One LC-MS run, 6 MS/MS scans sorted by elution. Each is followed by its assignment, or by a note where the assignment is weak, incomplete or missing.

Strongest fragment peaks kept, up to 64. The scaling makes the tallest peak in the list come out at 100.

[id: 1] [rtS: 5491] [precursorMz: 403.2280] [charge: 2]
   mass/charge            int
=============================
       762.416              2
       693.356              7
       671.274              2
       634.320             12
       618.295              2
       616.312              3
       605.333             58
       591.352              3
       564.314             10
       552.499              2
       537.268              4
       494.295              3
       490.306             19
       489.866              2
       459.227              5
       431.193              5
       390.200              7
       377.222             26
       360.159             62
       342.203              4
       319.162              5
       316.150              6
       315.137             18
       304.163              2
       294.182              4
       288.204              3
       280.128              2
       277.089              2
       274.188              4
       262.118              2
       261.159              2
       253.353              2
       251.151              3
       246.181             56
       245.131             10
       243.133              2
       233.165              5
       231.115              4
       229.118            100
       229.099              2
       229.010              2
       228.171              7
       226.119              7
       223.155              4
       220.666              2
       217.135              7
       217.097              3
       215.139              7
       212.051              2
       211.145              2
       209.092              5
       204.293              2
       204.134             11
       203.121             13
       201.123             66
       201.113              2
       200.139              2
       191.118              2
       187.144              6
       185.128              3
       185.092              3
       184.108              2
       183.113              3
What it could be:
- SIDLMVK: 0.98
Modified residues: none | Theoretical neutral mass: 804.4415 Da | Precursor error: -0.1 ppm | Backbone bonds with an ion: 4 of 6
Ion assignments: 246.181 is y2 | 377.222 is y3 | 490.306 is y4 | 605.333 is y5 | 201.123 is b2 | 316.150 is b3 | 228.171 is y2-H2O | 183.113 is b2-H2O | 342.203 is int IDL | 360.159 is int DLM | 459.227 is int DLMV

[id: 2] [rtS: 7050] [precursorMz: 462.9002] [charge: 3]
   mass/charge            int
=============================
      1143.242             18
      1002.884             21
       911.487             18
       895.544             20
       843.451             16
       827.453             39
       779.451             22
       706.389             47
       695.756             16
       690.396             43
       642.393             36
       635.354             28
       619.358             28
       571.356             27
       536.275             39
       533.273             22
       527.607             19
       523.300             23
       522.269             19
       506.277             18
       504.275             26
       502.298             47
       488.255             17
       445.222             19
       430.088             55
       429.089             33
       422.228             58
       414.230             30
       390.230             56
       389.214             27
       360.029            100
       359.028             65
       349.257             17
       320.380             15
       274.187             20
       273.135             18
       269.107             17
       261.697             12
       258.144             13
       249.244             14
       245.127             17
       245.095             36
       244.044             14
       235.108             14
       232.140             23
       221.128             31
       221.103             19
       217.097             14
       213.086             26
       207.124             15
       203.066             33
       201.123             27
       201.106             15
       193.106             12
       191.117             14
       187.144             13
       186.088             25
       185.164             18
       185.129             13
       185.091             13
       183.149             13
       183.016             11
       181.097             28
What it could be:
- SDIPMHALSM(ox)LR: 0.60
- SDIPM(ox)HALSMLR: 0.30
These differ only in where the modification sits.
Ion assignments, taking the likeliest candidate: 522.269 is y4 | 635.354 is y5 | 706.389 is y6 | 843.451 is y7 | 422.228 is y7(2+) | 536.275 is y9(2+) | 203.066 is b2 | 571.356 is y5-CH4SO | 642.393 is y6-CH4SO | 779.451 is y7-CH4SO | 390.230 is y7-CH4SO(2+) | 504.275 is y9-CH4SO(2+)

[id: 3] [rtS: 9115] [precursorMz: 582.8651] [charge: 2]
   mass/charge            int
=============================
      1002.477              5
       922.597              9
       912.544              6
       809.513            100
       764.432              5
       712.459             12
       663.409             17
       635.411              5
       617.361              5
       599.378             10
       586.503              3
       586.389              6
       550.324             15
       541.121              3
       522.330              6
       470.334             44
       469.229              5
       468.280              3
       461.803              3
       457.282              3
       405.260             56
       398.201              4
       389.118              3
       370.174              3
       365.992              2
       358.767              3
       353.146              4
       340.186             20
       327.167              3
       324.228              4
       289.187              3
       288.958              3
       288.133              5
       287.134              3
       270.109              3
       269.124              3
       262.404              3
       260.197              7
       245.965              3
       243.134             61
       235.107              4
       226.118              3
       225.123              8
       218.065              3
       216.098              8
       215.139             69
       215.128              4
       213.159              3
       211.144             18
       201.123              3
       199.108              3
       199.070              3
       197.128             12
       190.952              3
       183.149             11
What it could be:
- EIIPLEPLIK: 0.99
Modified residues: none | Theoretical neutral mass: 1163.7166 Da | Precursor error: -0.8 ppm | Backbone bonds with an ion: 6 of 9
Ion assignments: 260.197 is y2 | 470.334 is y4 | 599.378 is y5 | 712.459 is y6 | 809.513 is y7 | 405.260 is y7(2+) | 922.597 is y8 | 461.803 is y8(2+) | 243.134 is b2 | 225.123 is b2-H2O | 215.139 is a2 | 183.149 is int IP-CO | 211.144 is int IP | 324.228 is int IIP | 340.186 is int PLE | 550.324 is int PLEPL | 663.409 is int PLEPLI

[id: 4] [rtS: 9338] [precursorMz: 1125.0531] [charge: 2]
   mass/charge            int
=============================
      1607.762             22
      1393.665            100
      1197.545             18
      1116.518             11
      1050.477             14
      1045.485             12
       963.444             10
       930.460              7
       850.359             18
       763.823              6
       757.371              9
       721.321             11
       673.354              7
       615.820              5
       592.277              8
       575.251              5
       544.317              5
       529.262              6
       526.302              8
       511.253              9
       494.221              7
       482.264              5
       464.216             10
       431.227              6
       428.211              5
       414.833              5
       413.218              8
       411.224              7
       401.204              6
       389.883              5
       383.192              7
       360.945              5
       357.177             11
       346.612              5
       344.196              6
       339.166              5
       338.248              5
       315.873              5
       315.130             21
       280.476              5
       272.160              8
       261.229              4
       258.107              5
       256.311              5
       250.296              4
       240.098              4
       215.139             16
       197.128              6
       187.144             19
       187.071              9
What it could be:
- TLGEQIDVPVFSIEEQDAMK: 0.99
Modified residues: none | Theoretical neutral mass: 2248.0933 Da | Precursor error: -0.7 ppm | Backbone bonds with an ion: 14 of 19
Ion assignments: 464.216 is y4 | 592.277 is y5 | 721.321 is y6 | 850.359 is y7 | 963.444 is y8 | 1050.477 is y9 | 1197.545 is y10 | 1393.665 is y12 | 1607.762 is y14 | 215.139 is b2 | 272.160 is b3 | 401.204 is b4 | 529.262 is b5 | 757.371 is b7 | 575.251 is y5-NH3 | 197.128 is b2-H2O | 383.192 is b4-H2O | 511.253 is b5-H2O | 187.144 is a2 | 187.071 is int GE | 240.098 is int EQ-H2O | 258.107 is int EQ | 315.130 is int GEQ | 344.196 is int PVF | 357.177 is int QID | 411.224 is int DVPV | 428.211 is int LGEQ | 431.227 is int PVFS | 673.354 is int PVFSIE

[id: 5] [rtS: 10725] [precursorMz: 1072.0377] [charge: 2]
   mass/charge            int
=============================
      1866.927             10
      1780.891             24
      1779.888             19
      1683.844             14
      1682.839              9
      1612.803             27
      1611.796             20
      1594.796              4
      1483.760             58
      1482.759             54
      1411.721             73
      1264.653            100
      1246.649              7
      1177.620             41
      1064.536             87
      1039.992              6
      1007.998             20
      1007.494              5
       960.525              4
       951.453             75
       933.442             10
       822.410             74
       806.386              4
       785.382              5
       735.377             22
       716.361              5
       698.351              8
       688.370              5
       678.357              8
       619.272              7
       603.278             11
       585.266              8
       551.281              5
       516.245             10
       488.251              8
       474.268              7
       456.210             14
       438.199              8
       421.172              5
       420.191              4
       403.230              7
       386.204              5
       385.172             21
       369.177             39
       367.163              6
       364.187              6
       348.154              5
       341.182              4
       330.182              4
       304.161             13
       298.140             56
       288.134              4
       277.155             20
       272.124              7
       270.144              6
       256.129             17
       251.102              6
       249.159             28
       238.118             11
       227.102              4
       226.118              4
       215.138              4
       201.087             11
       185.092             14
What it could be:
- IYSPAEAFSLLESGGFAVER: 0.99
Modified residues: none | Theoretical neutral mass: 2142.0633 Da | Precursor error: -1.2 ppm | Backbone bonds with an ion: 16 of 19
Ion assignments: 304.161 is y2 | 403.230 is y3 | 474.268 is y4 | 678.357 is y6 | 735.377 is y7 | 822.410 is y8 | 951.453 is y9 | 1064.536 is y10 | 1177.620 is y11 | 1264.653 is y12 | 1411.721 is y13 | 1482.759 is y14 | 1611.796 is y15 | 1682.839 is y16 | 1779.888 is y17 | 1866.927 is y18 | 277.155 is b2 | 364.187 is b3 | 386.204 is y3-NH3 | 933.442 is y9-H2O | 1246.649 is y12-H2O | 249.159 is a2 | 185.092 is int SP | 201.087 is int AE | 238.118 is int SPA-H2O | 251.102 is int YS | 256.129 is int SPA | 272.124 is int AEA | 298.140 is int PAE | 348.154 is int YSP | 369.177 is int PAEA | 385.172 is int SPAE | 516.245 is int PAEAF | 603.278 is int PAEAFS | 1483.760 is y14 iso1 | 1612.803 is y15 iso1 | 1683.844 is y16 iso1 | 1780.891 is y17 iso1

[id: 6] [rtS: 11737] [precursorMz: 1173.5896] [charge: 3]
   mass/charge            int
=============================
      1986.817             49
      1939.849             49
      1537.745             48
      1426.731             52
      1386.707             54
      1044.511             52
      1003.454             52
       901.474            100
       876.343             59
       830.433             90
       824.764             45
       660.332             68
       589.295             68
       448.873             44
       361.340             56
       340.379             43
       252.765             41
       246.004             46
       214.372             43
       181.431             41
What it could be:
- IGFIGSGWAQVAQAPAFSLMEDVELAAVASPTER: 0.60
Ion assignments: 589.295 is y5 | 660.332 is y6 | 830.433 is y8 | 901.474 is y9 | 1386.707 is b14

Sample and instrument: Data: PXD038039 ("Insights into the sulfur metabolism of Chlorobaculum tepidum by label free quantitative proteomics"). Origin (species): Chlorobaculum tepidum TLS. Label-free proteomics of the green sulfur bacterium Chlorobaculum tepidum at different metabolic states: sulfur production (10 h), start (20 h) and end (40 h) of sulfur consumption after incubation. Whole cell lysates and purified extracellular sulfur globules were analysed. Digestion of the proteins employed trypsin. Fragment ions were generated by HCD.